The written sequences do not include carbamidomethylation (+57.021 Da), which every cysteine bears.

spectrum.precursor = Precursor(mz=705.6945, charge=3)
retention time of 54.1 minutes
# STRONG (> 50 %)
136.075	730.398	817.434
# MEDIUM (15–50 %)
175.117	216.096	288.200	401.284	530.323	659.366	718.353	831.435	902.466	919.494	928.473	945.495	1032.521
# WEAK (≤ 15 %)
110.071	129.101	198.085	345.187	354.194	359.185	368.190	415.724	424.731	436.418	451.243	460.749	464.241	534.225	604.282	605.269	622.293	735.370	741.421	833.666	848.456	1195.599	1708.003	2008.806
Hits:
1. QDAVHAILAYSQSAEELLR isolated at M+1, 90%
Calculated monoisotopic mass: 2113.0804 Da
Share of listed intensity explained: 90%
Protein match: Uncharacterized protein C3orf38 (C3orf38, Q5JPI3)
Residues: 44-62
Taxon: Homo sapiens
Observed mass: 2114.062 Da (M+1 peak)
Residues whose order the peaks leave open: Q1-A6
Matched peaks:
y1 175.117
y2 288.200
y3 401.284
y4 530.323
y5 659.366
y6 730.398
y7 817.434
y8 945.495
y9 1032.521
b6 622.293
b7 735.370
b7(2+) 368.190
b8 848.456
b8(2+) 424.731
b9 919.494
y8-NH3 928.473
y8-H2O(2+) 464.241
b5-NH3 534.225
b6-H2O 604.282
b6-NH3 605.269
b7-NH3 718.353
b7-H2O(2+) 359.185
b8-NH3 831.435
b8-H2O(2+) 415.724
b9-NH3 902.466
b9-H2O(2+) 451.243
a2 216.096
immonium H 110.071
immonium Y 136.075

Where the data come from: Organism(s): Homo sapiens. Protein digestion was performed with trypsin. Precursor fragmentation: HCD.